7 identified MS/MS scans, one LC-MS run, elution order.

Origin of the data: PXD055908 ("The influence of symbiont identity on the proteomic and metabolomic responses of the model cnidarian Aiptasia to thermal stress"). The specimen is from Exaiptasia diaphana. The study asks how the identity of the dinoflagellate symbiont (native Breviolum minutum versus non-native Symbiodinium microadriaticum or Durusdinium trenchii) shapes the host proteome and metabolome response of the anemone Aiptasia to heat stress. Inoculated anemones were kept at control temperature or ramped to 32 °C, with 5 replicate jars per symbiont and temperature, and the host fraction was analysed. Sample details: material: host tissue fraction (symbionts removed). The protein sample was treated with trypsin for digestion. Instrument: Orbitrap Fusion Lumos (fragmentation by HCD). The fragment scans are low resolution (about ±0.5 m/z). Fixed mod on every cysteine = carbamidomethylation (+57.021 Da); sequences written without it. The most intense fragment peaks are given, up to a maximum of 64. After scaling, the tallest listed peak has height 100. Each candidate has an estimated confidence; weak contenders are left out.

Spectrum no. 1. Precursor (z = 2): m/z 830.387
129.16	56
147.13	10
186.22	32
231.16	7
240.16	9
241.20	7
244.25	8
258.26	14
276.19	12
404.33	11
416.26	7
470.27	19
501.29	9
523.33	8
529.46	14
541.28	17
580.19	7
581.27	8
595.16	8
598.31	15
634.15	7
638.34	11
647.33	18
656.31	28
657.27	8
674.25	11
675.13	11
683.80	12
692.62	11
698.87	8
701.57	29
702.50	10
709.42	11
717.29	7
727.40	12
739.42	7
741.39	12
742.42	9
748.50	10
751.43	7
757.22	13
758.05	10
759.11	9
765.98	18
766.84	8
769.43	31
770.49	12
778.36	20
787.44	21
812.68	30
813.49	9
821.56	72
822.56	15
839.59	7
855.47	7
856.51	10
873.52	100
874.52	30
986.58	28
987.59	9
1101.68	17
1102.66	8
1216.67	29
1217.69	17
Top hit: EEGKDDLPENEKEK
Match confidence: high, 99%
Formula: C68H110N18O30
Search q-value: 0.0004
Order not fixed by the main ion series: G3-K4, P8-E9, N10-E11
Fragment matches:
y1: 147.13
y2: 276.19
y3: 404.33
y5: 647.33
y7: 873.52
y8: 986.58
y9: 1101.68
y10: 1216.67
y12++: 701.57
y13++: 765.98
b6: 674.25
b7: 787.44
y1-H2O: 129.16
y2-H2O: 258.26
y7-H2O: 855.47
b5-H2O: 541.28
b6-H2O: 656.31
b7-H2O: 769.43
a2: 231.16
a4: 416.26
y7-NH3 or a8: 856.51
p-H2O++: 821.56
b7-H2O 13C: 770.49
y7 13C: 874.52
y8 13C: 987.59
y9 13C: 1102.66
y10 13C: 1217.69

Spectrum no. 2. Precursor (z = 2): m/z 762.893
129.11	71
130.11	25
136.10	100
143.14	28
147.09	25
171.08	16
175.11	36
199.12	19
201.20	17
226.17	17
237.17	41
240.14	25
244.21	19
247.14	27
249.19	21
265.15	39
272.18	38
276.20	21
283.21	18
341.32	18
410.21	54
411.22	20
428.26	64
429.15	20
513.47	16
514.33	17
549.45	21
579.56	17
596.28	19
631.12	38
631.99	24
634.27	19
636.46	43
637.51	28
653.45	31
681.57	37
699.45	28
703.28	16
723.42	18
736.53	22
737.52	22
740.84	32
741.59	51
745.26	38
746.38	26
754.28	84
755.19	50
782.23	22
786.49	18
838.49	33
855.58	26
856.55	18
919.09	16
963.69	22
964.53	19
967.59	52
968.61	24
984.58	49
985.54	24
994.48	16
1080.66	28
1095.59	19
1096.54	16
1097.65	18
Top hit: YTYIETTGPARPR
Match confidence: high, 99%
Formula: C68H105N19O21
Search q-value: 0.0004
Order not fixed by the main ion series: P9-R11
Fragment matches:
y1: 175.11
y2: 272.18
y5: 596.28
y6: 653.45
y8: 855.58
y9: 984.58
y10: 1097.65
y10++: 549.45
y11++: 631.12
y12++: 681.57
b2: 265.15
b2-H2O: 247.14
a2: 237.17
b3-H2O or y3-H2O: 410.21
y3 or b3: 428.26
y8 13C: 856.55
y9 13C: 985.54

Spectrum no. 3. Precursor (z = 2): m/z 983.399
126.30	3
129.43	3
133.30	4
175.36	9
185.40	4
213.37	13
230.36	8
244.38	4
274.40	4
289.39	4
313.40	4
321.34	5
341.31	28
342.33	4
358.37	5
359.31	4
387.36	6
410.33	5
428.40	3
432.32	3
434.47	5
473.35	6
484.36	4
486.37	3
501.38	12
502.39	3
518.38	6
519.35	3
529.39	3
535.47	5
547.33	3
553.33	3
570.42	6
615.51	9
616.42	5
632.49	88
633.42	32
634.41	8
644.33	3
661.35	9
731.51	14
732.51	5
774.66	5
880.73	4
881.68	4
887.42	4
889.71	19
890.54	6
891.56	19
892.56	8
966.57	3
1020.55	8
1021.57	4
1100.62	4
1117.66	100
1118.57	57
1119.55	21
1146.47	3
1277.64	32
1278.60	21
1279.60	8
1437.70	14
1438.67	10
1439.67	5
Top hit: TSPDQCCPECVPTCVR
Match confidence: high, 99%
Formula: C76H124N24O29S4
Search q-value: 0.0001
Order not fixed by the main ion series: T1-S2, P3-Q5
Fragment matches:
y1: 175.36
y2: 274.40
y3: 434.47
y4: 535.47
y5: 632.49
y6: 731.51
y7: 891.56
y8: 1020.55
y9: 1117.66
y10: 1277.64
y11: 1437.70
y14++: 889.71
b5: 529.39
y4-NH3: 518.38
y5-NH3: 615.51
y9-NH3: 1100.62
a5: 501.38
a6: 661.35
y5-NH3 13C: 616.42
y5 13C: 633.42
y6 13C: 732.51
y7 13C: 892.56
y8 13C: 1021.57
y9 13C: 1118.57
y10 13C: 1278.60
y11 13C: 1438.67

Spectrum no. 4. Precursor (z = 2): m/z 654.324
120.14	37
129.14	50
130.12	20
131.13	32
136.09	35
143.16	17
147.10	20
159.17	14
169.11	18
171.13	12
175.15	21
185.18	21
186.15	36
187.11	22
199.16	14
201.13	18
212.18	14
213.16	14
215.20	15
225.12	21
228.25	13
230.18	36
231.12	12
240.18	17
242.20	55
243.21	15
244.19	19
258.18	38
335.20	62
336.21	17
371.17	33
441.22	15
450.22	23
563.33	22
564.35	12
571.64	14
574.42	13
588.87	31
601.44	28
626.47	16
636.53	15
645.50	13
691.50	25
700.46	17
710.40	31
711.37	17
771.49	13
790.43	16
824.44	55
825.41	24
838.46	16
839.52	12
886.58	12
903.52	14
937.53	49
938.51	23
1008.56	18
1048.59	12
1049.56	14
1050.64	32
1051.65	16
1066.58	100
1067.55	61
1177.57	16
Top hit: IQELNFLDCR
Match confidence: high, 99%
Formula: C56H90N16O18S
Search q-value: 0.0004
Order not fixed by the main ion series: I1-Q2
Fragment matches:
y1: 175.15
y2: 335.20
y3: 450.22
y4: 563.33
y5: 710.40
y6: 824.44
y7: 937.53
y8: 1066.58
b2: 242.20
b3: 371.17
y8-H2O: 1048.59
y8-NH3: 1049.56
y9-NH3: 1177.57
b2-NH3: 225.12
p-H2O++: 645.50
immonium F: 120.14
y5 13C: 711.37
y6 13C: 825.41
y7 13C: 938.51
y8 13C: 1067.55

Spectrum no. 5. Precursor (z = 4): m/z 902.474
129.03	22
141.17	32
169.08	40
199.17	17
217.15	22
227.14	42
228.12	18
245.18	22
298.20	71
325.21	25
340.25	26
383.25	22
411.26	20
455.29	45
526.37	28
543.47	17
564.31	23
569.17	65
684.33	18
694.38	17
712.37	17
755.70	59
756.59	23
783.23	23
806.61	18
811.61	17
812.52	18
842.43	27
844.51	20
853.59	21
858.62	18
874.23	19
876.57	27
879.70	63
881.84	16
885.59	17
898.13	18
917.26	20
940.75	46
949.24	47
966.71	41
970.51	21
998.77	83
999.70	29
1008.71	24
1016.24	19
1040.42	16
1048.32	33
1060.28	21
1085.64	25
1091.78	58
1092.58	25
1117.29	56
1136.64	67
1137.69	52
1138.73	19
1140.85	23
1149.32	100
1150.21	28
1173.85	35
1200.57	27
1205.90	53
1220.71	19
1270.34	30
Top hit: DEPLNLKPNDKNTLSVAFTPFEPGEHKINITK
Match confidence: fairly high, 90%
Formula: C162H256N42O51
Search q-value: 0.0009
Order not fixed by the main ion series: D1-E2, P3-L4, N5-A17, F18-T19, P20-E25, H26-K32
Fragment matches:
y7: 853.59
y13++: 755.70
y15++: 879.70
b2: 245.18
b4: 455.29
b2-H2O: 227.14
a2: 217.15
y10 or b10: 1136.64
p-H2O++++: 898.13

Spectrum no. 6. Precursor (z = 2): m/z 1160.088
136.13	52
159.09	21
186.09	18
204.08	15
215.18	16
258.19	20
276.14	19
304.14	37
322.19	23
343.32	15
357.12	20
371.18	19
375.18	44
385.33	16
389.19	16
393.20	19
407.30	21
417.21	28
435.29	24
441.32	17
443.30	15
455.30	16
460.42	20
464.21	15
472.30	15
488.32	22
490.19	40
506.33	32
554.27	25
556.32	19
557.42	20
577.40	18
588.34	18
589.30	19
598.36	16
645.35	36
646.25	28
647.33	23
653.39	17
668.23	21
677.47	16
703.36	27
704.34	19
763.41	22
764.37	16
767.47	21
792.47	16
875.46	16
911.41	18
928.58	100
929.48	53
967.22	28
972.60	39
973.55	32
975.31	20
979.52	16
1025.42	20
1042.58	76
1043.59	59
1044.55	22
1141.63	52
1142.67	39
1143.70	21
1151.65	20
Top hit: ASYIAWANSTIVNPWGNVVEK
Match confidence: high, 99%
Formula: C107H159N27O31
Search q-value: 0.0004
Order not fixed by the main ion series: A1-Y3, W6-A7, N8-I11, P14-W15, N17-V18, E20-K21
Fragment matches:
y2: 276.14
y3: 375.18
y5: 588.34
y6: 645.35
y8: 928.58
y9: 1042.58
y10: 1141.63
b3: 322.19
b4: 435.29
b5: 506.33
b7: 763.41
y2-H2O: 258.19
b3-H2O: 304.14
b4-H2O: 417.21
b5-H2O: 488.32
a4: 407.30
immonium Y: 136.13
y8 13C: 929.48
y9 13C: 1043.59
y10 13C: 1142.67

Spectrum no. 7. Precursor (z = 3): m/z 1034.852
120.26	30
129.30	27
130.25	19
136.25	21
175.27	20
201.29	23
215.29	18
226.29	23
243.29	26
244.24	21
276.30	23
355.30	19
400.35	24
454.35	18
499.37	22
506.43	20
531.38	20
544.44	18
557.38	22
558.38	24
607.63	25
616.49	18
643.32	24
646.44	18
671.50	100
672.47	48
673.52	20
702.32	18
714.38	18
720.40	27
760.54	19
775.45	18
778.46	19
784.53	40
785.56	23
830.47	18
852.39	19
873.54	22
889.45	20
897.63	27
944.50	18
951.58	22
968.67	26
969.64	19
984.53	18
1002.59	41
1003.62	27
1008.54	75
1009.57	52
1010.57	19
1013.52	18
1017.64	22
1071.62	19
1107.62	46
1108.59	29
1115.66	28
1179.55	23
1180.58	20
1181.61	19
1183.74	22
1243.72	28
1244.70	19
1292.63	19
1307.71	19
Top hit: LEMEKEELQTAVEEAEGALEAEEGKVLK
Match confidence: fairly high, 90%
Formula: C132H220N32O51S
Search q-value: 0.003
Order not fixed by the main ion series: L1-E7, L8-T10, A11-E14, A15-E16, G17-A18, A21-E23, G24-K28
Fragment matches:
y5: 544.44
y8: 873.54
y9: 1002.59
y10: 1115.66
y10++: 558.38
y12: 1243.72
y21++: 1107.62
b7: 889.45
b10++: 616.49
b14++: 830.47
y7-H2O: 784.53
b8-H2O or y9-H2O: 984.53
y7-H2O 13C: 785.56
y9 13C: 1003.62
y12 13C: 1244.70